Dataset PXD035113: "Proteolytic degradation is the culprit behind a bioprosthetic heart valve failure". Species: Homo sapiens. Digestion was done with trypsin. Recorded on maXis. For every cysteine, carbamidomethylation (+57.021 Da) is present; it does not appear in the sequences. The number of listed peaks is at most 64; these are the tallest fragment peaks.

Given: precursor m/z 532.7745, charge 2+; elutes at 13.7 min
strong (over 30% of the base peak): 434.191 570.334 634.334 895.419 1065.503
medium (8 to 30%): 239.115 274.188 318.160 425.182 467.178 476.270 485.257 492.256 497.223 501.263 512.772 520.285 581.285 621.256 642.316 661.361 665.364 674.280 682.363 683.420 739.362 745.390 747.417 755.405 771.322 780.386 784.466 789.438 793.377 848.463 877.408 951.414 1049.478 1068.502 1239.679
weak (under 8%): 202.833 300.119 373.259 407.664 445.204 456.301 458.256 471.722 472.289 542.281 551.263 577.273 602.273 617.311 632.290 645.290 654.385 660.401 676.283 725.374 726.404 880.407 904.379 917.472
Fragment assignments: y2 274.188, b3-H2O 300.119, y3 373.259, y4 520.285, y5-CH4SO 570.334, y5-NH3 617.311, y5 634.334, b6-H2O 674.280, y6-CH4SO 683.420, y6 747.417, y7-CH4SO 784.466, y7 848.463, y8-H2O 917.472
Putative peptide: ESTLNM[+15.9949]VVR - 0.99
Chemical formula: C43H77N13O16S
Theoretical neutral mass: 1063.5332 Da
Error: +1.2 ppm
Cleavages seen: 6 of 8
Measured neutral mass: 1063.534 Da
Order not shown by the fragments: E1-S2, V8-R9